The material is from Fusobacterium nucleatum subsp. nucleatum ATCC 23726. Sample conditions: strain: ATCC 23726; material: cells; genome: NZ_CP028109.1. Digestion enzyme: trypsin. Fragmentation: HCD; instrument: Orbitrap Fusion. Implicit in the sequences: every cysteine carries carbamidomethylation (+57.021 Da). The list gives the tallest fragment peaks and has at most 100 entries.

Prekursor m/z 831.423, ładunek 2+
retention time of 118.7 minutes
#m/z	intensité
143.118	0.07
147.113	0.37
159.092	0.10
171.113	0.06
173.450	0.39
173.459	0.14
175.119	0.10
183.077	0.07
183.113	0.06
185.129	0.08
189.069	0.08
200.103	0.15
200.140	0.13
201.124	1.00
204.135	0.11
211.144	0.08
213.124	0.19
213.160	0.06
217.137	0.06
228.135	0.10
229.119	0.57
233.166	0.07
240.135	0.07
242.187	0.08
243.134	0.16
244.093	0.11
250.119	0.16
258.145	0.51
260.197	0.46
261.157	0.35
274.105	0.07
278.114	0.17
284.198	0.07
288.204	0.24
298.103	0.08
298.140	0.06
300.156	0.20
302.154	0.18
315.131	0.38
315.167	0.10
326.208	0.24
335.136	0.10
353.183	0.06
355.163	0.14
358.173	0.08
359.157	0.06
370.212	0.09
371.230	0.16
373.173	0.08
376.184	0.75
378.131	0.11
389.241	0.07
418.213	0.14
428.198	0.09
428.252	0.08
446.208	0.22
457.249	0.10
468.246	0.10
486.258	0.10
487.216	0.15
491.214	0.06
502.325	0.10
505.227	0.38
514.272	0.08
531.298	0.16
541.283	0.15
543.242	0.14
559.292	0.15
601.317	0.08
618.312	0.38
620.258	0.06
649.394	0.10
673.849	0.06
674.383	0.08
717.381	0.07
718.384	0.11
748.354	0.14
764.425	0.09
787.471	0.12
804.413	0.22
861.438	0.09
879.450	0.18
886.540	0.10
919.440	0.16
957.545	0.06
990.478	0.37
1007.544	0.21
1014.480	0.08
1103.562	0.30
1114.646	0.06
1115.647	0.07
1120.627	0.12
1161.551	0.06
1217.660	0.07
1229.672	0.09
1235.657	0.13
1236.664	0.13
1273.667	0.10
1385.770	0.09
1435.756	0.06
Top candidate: SGLMGLIADSVLEN(deam)GGK
Probability: 0.98
PTMs: deamidation on N14; Molecular formula: C70H120N18O26S; Theoretical neutral mass: 1660.8342 Da; Bond coverage: 14 of 16; Species: Fusobacterium nucleatum; Neutral mass: 1660.831 Da; Order not fixed by the main ion series: S1-L3
Peak labels: y1 at 147.113, y2 at 204.135, b3-H2O at 240.135, b3 at 258.145, y3 at 261.157, internal ADS at 274.105, internal GLI at 284.198, internal IAD at 300.156, internal GLM at 302.154, y4-H2O at 358.173, y4-NH3 at 359.157, internal ADSV at 373.173, y4 at 376.184, a5 at 418.213, b5-H2O at 428.198, b5 at 446.208, y5-H2O at 487.216, y5 at 505.227, a6 at 531.298, b6-H2O at 541.283, b6 at 559.292, y6 at 618.312, y7 at 717.381, y8 at 804.413, y9 at 919.440, y10 at 990.478, y11 at 1103.562, y13 at 1273.667